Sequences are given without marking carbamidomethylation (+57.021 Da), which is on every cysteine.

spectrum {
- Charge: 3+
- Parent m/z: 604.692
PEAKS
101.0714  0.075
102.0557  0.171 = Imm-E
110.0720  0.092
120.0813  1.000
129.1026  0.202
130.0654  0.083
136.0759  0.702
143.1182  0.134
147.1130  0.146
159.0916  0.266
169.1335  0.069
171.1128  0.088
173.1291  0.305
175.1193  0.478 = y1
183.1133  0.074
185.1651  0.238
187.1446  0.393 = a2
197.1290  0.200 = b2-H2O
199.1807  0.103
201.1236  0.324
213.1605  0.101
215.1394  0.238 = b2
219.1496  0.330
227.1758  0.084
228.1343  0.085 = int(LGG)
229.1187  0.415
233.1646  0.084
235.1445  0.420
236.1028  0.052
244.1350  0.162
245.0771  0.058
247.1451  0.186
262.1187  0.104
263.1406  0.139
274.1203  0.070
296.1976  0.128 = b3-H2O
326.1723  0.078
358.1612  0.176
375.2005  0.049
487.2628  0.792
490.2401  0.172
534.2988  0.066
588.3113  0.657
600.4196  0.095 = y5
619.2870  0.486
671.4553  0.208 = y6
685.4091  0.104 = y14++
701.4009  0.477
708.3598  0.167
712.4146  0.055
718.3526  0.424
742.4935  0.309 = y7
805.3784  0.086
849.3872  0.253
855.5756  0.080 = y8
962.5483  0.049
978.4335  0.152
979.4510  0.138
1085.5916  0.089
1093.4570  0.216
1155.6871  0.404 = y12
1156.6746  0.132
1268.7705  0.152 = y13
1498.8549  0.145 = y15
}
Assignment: LTVETLGGDALAAALLKR 99%
PTMs: none
Share of listed intensity explained: 23%
Backbone bonds with an ion: 10 of 17
Source protein: rRNA biogenesis protein, putative (TB927.1.1370, Q4GZ82)
Stretches of unproven order: L1-T2, G7-A10, A14-K17

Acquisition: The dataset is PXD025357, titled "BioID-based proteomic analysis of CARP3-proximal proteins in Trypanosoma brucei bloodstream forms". The analysed material came from Trypanosoma brucei. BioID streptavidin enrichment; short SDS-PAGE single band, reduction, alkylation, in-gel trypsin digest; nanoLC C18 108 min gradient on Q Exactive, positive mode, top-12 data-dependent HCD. The sample: material: cells; time: bloodstream form. The protease here was trypsin. These spectra were measured on Q Exactive. Charge deconvolution was applied to those fragments whose charge was readable.